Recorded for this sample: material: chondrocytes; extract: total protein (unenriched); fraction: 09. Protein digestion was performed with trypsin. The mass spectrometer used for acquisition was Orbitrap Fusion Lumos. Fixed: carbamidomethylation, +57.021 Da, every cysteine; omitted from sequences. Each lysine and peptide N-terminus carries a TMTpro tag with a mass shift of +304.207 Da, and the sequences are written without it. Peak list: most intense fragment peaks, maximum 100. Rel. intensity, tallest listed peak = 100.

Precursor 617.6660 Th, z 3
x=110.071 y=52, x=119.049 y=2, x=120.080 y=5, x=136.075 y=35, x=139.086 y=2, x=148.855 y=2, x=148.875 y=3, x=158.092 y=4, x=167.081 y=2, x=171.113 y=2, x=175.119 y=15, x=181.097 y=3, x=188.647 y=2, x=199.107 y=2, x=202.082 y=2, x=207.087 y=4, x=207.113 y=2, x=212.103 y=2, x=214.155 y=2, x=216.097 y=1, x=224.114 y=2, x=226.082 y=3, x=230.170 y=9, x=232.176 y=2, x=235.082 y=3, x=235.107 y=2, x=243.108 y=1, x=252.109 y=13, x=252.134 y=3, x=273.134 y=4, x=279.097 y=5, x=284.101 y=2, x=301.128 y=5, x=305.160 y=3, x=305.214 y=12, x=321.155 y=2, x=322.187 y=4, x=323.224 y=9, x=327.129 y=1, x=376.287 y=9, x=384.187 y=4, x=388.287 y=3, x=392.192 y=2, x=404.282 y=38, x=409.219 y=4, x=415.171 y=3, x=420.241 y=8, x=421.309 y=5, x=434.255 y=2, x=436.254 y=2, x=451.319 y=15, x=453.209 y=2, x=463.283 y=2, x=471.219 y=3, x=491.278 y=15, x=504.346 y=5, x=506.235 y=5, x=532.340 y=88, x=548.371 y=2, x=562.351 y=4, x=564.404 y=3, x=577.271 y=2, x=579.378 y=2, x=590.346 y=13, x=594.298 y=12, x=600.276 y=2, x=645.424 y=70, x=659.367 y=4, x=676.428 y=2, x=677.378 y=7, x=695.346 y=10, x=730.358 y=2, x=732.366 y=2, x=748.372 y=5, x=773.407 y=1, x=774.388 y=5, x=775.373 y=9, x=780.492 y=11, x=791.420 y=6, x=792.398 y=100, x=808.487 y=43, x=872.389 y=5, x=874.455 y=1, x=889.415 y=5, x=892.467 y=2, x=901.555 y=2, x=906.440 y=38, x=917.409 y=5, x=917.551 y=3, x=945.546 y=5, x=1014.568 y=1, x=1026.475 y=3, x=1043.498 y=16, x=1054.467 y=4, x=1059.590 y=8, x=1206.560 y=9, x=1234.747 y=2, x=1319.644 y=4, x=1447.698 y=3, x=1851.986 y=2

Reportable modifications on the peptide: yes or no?
None.

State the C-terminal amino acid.
It is arginine (R).

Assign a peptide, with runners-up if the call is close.
VQIYHNPTANSFR 99%

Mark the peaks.
110.071 immonium H | 120.080 immonium F | 136.075 immonium Y | 158.092 y1-NH3 | 171.113 int PT-CO | 175.119 y1 | 181.097 int PT-H2O | 199.107 int PT | 202.082 int NS | 207.113 int SF-CO | 212.103 int NP | 224.114 int HN-CO | 235.107 int SF | 252.109 int HN | 273.134 int YH-CO | 301.128 int YH | 305.160 y2-NH3 | 305.214 cleaved tag | 322.187 y2 | 376.287 a1 | 384.187 int NPTA | 392.192 y3-NH3 | 404.282 b1 | 409.219 y3 | 415.171 int YHN | 471.219 int PTANS | 504.346 a2 | 506.235 y4-NH3 | 532.340 b2 | 577.271 y5-NH3 | 594.298 y5 | 645.424 b3 | 695.346 y6 | 774.388 y7-H2O | 775.373 y7-NH3 | 780.492 a4 | 792.398 y7 | 808.487 b4 | 889.415 y8-NH3 | 906.440 y8 | 917.551 a5 | 945.546 b5 | 1026.475 y9-NH3 | 1043.498 y9 | 1059.590 b6 | 1206.560 y10 | 1319.644 y11 | 1447.698 y12